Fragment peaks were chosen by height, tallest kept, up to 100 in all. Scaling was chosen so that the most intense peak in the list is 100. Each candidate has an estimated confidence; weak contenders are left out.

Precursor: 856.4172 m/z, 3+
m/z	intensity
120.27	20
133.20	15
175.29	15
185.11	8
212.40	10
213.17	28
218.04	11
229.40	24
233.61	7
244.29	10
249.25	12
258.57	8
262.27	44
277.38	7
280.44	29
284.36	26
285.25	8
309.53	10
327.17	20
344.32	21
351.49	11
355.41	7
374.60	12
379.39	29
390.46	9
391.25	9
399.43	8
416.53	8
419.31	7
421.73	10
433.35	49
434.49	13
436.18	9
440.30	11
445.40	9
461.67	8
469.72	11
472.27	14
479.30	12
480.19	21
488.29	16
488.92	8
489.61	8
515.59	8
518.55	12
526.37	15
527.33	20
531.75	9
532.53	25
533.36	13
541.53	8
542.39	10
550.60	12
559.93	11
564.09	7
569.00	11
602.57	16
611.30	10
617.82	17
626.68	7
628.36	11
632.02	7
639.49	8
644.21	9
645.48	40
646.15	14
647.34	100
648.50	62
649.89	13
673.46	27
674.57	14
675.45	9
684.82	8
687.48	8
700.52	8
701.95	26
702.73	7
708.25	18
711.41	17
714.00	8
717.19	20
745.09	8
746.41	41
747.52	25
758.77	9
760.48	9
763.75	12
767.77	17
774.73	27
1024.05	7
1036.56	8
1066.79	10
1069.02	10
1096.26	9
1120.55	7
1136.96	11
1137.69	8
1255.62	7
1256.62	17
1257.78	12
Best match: AAHVFFTDSC(cam)PDALFNELVK(carb)SR
Reliability: 90%
Modified residues: carbamidomethylation on C10 and carbamylation on K20; Chemical formula: C114H171N31O35S; Share of listed intensity explained: 26%; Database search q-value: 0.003; Protein: Syntaxin-binding protein 1 (Stxbp1, O08599); Position in protein: 101-122; Species: Mus musculus; Order not fixed by the main ion series: A1-H3, T7-S9, P11-L14, F15-E17
Fragment ions:
  120.27 imm(F)
  175.29 y1
  244.29 y2-H2O
  262.27 y2
  280.44 b3
  379.39 b4
  416.53 y3-NH3
  433.35 y3
  434.49 y3 isotope
  488.92 b9++
  518.55 y8++
  526.37 b5
  532.53 y4
  569.00 b10++
  645.48 y5
  673.46 b6
  674.57 b6 isotope
  774.73 y6 or b7

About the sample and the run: The sample material stems from Mus musculus. The digestion used trypsin. Acquired on Orbitrap Fusion Lumos with HCD. Fragments were measured at unit resolution, so match them within 0.5 m/z.